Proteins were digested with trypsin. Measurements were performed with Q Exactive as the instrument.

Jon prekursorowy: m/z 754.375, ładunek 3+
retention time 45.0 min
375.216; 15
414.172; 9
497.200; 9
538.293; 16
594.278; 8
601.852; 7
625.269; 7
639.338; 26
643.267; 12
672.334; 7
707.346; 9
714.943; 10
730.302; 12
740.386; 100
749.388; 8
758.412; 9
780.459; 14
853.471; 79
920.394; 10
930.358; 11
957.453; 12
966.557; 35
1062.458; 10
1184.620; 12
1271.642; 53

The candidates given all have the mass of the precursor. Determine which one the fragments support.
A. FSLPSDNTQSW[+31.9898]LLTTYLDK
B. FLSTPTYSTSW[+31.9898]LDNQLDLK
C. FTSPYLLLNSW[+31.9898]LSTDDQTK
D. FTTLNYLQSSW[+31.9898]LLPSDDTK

A, namely FSLPSDNTQSW[+31.9898]LLTTYLDK.

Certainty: fairly high, 90%
Peak assignments:
375.216 → y3
538.293 → y4
639.338 → y5
740.386 → y6
853.471 → y7
966.557 → y8
1184.620 → y9
1271.642 → y10
957.453 → y16 2+
643.267 → int PSDNTQ